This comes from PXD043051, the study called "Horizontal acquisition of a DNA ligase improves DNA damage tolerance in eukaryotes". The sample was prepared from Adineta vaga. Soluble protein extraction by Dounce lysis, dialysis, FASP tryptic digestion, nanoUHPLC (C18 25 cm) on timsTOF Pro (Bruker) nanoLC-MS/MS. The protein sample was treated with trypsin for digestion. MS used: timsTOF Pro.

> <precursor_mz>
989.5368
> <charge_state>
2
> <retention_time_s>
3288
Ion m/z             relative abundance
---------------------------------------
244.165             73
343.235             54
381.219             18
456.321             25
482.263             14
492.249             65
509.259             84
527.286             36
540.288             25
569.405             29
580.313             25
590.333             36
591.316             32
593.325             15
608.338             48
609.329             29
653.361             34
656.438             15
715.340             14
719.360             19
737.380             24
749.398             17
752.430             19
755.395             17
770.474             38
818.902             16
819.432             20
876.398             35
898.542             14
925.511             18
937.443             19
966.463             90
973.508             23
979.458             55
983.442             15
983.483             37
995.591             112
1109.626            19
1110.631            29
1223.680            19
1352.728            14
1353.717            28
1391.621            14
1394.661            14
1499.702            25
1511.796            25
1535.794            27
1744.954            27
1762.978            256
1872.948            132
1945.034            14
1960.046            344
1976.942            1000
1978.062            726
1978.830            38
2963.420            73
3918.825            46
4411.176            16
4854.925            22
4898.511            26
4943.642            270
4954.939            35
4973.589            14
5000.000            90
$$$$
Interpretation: QSPLTVENNPQNSIIVPK
Assignment confidence: high, 99%
PTMs: none
Mass error: +3.0 ppm
Intensity explained: 39%
Cleavages seen: 14 of 17
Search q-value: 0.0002
Precursor neutral mass: 1977.059 Da
Fragment ions: 1978.06: precursor; 1762.98: y16; 995.59: y9; 966.46: b9-NH3; 244.17: y2; 343.24: y3; 608.34: b6-H2O; 770.47: y7; 983.48: b9; 527.29: b5; 653.36: PQNSII internal; 569.41: y5; 609.33: b6-NH3; 1535.79: y14-NH3; 1744.95: y16-H2O; 456.32: y4; 737.38: b7-H2O; 1109.63: y10; 1223.68: y11; 925.51: y17²⁺; 755.40: b7; 656.44: y6; 1352.73: y12; 898.54: y8